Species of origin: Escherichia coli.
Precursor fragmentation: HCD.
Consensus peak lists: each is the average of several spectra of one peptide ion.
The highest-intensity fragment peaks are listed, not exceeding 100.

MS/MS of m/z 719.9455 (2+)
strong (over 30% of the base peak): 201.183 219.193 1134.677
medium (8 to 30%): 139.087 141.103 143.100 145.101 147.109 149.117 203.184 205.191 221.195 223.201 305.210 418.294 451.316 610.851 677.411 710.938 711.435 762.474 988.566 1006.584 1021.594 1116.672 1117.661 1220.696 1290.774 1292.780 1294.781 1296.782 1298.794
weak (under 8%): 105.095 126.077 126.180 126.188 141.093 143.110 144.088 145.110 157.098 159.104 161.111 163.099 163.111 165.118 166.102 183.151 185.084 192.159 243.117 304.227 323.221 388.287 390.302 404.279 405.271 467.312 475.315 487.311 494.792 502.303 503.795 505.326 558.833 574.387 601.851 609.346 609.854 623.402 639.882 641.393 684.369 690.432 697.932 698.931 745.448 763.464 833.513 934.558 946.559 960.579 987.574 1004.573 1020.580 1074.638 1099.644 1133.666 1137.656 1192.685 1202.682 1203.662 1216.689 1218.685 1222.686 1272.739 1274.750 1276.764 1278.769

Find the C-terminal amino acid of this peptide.
The residue is lysine (K).

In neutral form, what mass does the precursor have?
Neutral mass: 1437.876 Da; formula: (m/z − 1.00728) × 2.

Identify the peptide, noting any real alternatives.
(itraq8)-LSTRPEK(itraq8) (confident)

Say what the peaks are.
305.210 cleaved tag, 390.302 a1, 418.294 b1, 451.316 y1, 487.311 b2-H2O, 494.792 b6 2+, 505.326 b2, 677.411 y3, 710.938 parent-H2O 2+, 711.435 parent-NH3 2+, 745.448 b4-NH3, 762.474 b4, 833.513 y4, 934.558 y5, 960.579 a6, 988.566 b6, 1021.594 y6

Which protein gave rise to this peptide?
Threonine--tRNA ligase (thrS, P0A8M3), residues 420 to 426.